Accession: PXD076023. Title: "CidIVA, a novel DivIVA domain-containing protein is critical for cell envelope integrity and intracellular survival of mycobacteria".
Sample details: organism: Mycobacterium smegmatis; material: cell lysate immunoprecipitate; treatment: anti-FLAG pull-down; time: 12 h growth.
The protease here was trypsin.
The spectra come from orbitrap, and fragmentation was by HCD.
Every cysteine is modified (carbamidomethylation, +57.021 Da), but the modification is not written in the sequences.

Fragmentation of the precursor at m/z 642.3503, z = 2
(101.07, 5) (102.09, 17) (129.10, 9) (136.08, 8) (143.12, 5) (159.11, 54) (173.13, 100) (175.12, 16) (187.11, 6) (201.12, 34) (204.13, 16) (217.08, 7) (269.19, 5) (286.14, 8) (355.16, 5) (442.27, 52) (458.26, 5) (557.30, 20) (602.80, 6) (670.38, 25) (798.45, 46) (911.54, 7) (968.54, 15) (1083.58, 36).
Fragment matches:
y1 +R	175.12
y4 +APV	442.27
y5 +D	557.30
y6 +I	670.38
y7 +Q	798.45
y8 +L	911.54
y9 +G	968.54
y10 +D	1083.58
b2 +SL	201.12
b4-H2O	355.16
a2	173.13
LDG internal	286.14
immonium Q	101.07
Proposed sequence: SLDGLQIDAPVR 99%
Modifications: none
Chemical formula: C55H94N16O19
Theoretical neutral mass: 1282.6881 Da
Bonds covered: 8 of 11
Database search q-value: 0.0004
Order taken from the database: S1-L2, A9-V11